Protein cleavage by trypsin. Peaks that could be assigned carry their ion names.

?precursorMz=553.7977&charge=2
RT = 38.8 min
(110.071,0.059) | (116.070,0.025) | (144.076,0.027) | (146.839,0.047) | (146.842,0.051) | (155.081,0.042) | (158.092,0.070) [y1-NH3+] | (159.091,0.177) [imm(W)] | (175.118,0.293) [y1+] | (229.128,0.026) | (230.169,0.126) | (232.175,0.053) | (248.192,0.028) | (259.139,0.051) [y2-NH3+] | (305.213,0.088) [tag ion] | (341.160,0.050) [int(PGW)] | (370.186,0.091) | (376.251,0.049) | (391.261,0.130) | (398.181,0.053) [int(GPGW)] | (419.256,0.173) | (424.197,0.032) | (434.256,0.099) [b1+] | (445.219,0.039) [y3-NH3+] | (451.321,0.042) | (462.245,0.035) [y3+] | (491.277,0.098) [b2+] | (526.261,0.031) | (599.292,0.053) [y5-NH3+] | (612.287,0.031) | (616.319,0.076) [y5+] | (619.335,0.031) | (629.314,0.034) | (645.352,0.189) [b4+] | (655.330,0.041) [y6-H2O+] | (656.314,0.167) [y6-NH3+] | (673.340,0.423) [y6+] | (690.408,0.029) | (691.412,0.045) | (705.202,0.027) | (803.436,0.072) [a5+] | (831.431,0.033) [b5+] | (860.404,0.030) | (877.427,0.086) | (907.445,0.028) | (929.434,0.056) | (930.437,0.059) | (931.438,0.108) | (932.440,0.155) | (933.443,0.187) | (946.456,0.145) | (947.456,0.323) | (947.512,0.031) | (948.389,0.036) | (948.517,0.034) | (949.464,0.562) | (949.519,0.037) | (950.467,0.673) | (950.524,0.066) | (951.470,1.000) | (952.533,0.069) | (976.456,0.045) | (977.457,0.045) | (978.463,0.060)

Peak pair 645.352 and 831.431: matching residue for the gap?
For a gap of 186.079, the match is tryptophan (W), with residue mass 186.079.

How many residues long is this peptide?
A total of 7 residues.

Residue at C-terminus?
Arginine, R.

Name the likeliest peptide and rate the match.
{"[TMTpro]-EGPGWTR": "very likely, 95%"}

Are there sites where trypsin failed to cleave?
The peptide contains none.